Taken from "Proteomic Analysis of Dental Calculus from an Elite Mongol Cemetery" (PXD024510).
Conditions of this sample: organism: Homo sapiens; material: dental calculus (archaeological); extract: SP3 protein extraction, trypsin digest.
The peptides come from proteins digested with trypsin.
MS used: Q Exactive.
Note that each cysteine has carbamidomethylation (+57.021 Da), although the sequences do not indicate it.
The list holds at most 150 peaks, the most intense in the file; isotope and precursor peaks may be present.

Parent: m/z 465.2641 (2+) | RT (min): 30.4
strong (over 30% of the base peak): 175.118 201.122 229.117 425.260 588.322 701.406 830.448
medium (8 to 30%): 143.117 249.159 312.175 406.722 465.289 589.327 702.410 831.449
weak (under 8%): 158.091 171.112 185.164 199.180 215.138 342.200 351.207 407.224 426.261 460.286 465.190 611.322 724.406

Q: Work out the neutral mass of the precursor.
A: A neutral mass of 928.514 Da follows from (m/z − 1.00728) × 2.

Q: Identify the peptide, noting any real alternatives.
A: VELYLHR
Est. probability: 99%

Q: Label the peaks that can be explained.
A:
| m/z | ion |
|---|---|
| 158.091 | y1-17 |
| 175.118 | y1 |
| 201.122 | a2 |
| 229.117 | b2 |
| 312.175 | y2 |
| 342.200 | b3 |
| 351.207 | y5^2 |
| 406.722 | y6-18^2 |
| 407.224 | y6-18^2 iso1 |
| 425.260 | y3 |
| 426.261 | y3 iso1 |
| 588.322 | y4 |
| 589.327 | y4 iso1 |
| 701.406 | y5 |
| 702.410 | y5 iso1 |
| 830.448 | y6 |
| 831.449 | y6 iso1 |

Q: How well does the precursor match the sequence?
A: Calc. m/z 465.2638, error +0.6 ppm.

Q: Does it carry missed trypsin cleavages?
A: Missed sites: 0.

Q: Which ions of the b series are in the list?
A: b2 and b3.

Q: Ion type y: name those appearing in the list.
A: y1, y2, y3, y4, y5 and y6.